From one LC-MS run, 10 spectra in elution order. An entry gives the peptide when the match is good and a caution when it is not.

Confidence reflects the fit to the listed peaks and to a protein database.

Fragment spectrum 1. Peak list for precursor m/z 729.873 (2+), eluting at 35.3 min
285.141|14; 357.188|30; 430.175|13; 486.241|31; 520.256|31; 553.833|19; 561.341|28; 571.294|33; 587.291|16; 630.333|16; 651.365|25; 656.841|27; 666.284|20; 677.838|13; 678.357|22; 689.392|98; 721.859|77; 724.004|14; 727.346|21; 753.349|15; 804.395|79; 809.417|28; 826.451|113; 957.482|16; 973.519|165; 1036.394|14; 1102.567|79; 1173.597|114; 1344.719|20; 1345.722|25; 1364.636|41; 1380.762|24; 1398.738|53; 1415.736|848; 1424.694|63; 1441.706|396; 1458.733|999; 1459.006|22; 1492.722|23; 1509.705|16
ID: NK[Carbamyl]AEFHQSVISR
Assignment confidence: 85%
Alternatives: something else, probability 15%
Assigned peaks:
  561.341 y5
  689.392 y6
  826.451 y7
  973.519 y8
  1102.567 y9
  1173.597 y10
  357.188 b3
  809.417 y7-NH3

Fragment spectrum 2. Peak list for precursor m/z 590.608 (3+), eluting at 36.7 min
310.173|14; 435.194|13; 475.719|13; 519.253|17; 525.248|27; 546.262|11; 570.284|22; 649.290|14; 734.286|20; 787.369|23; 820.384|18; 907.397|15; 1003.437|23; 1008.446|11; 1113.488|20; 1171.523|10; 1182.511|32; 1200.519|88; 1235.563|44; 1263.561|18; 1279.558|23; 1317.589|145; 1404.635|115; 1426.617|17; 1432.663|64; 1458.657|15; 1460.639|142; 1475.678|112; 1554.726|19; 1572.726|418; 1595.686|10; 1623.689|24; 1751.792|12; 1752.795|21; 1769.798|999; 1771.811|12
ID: QS[Dehydrated]PASPERDYSPYYK
Assignment confidence: 85%
Alternatives: something else, probability 15%
Assigned peaks:
  310.173 y2
  570.284 y4
  820.384 y6
  546.262 y8++
  1317.589 y10
  1404.635 y11
  1475.678 y12
  1572.726 y13
  475.719 b9++
  1113.488 b10
  1200.519 b11
  649.290 b12++
  1460.639 b13
  1623.689 b14
  1458.657 y12-NH3
  1554.726 y13-H2O
  435.194 b5-H2O
  1182.511 b11-H2O
  1279.558 b12-H2O
  1769.798 precursor

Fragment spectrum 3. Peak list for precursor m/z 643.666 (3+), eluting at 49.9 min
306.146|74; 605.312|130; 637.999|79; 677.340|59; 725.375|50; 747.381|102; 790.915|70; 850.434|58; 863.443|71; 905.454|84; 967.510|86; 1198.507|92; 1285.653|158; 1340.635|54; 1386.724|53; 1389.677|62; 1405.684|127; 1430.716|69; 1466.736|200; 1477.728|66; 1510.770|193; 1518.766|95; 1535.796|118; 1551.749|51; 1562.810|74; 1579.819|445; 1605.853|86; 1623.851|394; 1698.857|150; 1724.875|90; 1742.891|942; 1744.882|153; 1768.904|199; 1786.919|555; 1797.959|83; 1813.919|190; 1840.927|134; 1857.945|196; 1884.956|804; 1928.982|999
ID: AAYLQETGKPLDETLKK plus an aluminium ion in place of three protons (+23.958 Da), site not determined
Assignment confidence: 40%
Alternatives: something else, probability 60%
Assigned peaks:
  967.510 y8
  1510.770 y13
  1623.851 y14
  1786.919 y15
  1857.945 y16
  306.146 b3
  747.381 y13-NH3++
  1605.853 y14-H2O
  1768.904 y15-H2O
  1840.927 y16-NH3
  637.999 precursor-NH3+++
  1928.982 precursor

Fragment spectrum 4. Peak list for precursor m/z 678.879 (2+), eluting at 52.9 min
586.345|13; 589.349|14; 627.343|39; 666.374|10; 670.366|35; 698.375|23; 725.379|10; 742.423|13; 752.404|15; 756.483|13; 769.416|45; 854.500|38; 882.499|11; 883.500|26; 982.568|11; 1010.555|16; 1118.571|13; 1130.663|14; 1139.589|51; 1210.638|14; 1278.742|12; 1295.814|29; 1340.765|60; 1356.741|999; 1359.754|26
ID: RVELEAALQQ[Deamidated]AK
Assignment confidence: 95%
Assigned peaks:
  627.343 b5
  698.375 b6
  769.416 b7
  882.499 b8
  1010.555 b9
  1139.589 b10
  1210.638 b11
  854.500 a8
  982.568 a9
  670.366 precursor-NH3++
  1356.741 precursor

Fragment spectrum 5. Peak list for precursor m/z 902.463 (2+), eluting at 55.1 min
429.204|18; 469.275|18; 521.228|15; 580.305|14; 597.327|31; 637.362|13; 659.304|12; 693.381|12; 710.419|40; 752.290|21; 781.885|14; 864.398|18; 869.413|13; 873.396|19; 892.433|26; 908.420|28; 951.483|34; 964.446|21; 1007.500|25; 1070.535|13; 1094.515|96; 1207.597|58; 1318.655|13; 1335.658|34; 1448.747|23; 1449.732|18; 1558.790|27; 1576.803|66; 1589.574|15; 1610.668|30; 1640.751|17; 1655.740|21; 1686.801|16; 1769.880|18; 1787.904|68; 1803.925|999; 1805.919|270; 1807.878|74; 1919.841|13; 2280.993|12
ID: VQQLQISVD[Dehydrated]QHGDNLK
Assignment confidence: 15%
Alternatives: VQQLQISVDQHGD[Dehydrated]NLK, probability 15%; something else, probability 70%
Too few site-determining ions to place the modification firmly.
Assigned peaks (top candidate):
  908.420 y8
  1007.500 y9
  1094.515 y10
  1207.597 y11
  1335.658 y12
  1448.747 y13
  1576.803 y14
  469.275 b4
  597.327 b5
  710.419 b6
  1558.790 y14-H2O
  580.305 b5-NH3
  693.381 b6-NH3
  1803.925 precursor

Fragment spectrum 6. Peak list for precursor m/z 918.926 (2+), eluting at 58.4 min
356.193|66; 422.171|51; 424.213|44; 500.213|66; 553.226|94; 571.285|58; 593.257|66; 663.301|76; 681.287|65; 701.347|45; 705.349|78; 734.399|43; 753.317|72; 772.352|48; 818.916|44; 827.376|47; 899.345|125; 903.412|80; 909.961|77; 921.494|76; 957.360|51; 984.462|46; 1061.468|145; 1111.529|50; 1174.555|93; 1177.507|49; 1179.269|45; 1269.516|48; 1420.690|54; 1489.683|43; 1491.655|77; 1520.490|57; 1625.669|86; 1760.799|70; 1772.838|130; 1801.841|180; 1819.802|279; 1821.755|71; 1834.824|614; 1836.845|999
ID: LYKEYLQM[Oxidation]AQN[Deamidated]GSFQ
Assignment confidence: 65%
Alternatives: something else, probability 35%
Assigned peaks:
  553.226 y5
  681.287 y6
  899.345 y8
  772.352 b13++
  1836.845 precursor

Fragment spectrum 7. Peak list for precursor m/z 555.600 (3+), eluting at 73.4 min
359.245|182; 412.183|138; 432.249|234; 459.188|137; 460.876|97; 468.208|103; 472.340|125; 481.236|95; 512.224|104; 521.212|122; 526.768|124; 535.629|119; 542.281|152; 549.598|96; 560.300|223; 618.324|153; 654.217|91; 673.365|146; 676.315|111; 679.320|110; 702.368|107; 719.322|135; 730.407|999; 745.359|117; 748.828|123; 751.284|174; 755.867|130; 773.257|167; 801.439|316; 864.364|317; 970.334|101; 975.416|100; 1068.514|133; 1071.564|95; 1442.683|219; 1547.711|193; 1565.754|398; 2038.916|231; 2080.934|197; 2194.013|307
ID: VSEGGPAEIAGLQIGDK with an aluminium ion in place of three protons (+23.958 Da) (unlocalised)
Assignment confidence: 40%
Alternatives: something else, probability 60%
Assigned peaks:
  432.249 y4
  560.300 y5
  730.407 y7
  801.439 y8
  618.324 y12++
  1565.754 y16
  751.284 b8
  864.364 b9
  1547.711 y16-H2O
  412.183 b5-H2O
  549.598 precursor-H2O+++

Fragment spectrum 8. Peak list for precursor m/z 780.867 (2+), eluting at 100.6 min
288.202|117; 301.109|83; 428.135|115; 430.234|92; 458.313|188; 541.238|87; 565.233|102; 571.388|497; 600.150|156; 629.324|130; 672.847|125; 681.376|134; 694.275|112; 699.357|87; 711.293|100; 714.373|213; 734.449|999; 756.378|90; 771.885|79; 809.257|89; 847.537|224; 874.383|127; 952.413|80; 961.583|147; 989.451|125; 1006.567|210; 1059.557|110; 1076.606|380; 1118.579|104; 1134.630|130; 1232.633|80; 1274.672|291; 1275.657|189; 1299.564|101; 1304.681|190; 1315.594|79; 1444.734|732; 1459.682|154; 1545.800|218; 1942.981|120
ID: TSS[Phospho]EDNLYLAVLR
Assignment confidence: 65%
Alternatives: TS[Phospho]SEDNLYLAVLR, probability 30%
Too few site-determining ions to place the modification firmly.
Assigned peaks (top candidate):
  288.202 y2
  458.313 y4
  571.388 y5
  734.449 y6
  847.537 y7
  961.583 y8
  1076.606 y9
  1459.682 y12
  600.150 b5
  1274.672 y11-H3PO4
  809.257 b7-H2O

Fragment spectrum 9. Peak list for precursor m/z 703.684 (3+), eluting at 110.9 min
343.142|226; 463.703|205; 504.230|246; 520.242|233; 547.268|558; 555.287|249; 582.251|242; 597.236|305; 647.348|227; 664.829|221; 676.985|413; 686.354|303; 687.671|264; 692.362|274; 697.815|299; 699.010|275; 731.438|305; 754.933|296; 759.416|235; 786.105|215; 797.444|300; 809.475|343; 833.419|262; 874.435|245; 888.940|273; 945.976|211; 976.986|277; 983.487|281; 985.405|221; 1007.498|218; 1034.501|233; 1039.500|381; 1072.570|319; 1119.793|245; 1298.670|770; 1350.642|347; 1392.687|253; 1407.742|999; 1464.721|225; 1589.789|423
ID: VASESVSLELPVDIVPDSTK and an aluminium ion in place of three protons (+23.958 Da), position not fixed by the fragments
Assignment confidence: 40%
Alternatives: something else, probability 60%
Assigned peaks:
  547.268 y5
  759.416 y7
  874.435 y8
  597.236 b6
  1039.500 b10
  1350.642 b13
  1407.742 y13-H2O
  797.444 y15-H2O++

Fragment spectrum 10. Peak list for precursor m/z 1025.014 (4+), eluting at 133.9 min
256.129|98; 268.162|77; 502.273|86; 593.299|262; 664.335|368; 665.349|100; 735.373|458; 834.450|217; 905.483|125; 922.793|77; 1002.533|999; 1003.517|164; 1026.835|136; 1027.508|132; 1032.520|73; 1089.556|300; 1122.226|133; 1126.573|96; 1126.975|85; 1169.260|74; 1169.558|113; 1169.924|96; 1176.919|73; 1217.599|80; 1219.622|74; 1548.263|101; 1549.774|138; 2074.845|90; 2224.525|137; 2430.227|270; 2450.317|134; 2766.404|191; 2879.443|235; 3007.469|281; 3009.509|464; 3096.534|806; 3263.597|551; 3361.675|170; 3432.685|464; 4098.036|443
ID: LPEEWSQWLGGSSW[Trp->Kynurenin]PGYVRPLPPAAIESPAVAAPAYSR
Assignment confidence: 30%
Alternatives: something else, probability 70%
Assigned peaks:
  593.299 y5
  664.335 y6
  735.373 y7
  834.450 y8
  905.483 y9
  1002.533 y10
  1089.556 y11
  2450.317 y24
  1169.558 b9
  2430.227 b21
  2766.404 b25
  2879.443 b26
  1548.263 b28++
  3263.597 b30
  256.129 SPA internal

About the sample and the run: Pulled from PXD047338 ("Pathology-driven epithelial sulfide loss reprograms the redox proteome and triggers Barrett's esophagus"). Sample organism: Homo sapiens. The sample: material: esophageal biopsy. Peptides were produced with trypsin as the protease. The mass spectrometer was timsTOF Pro 2.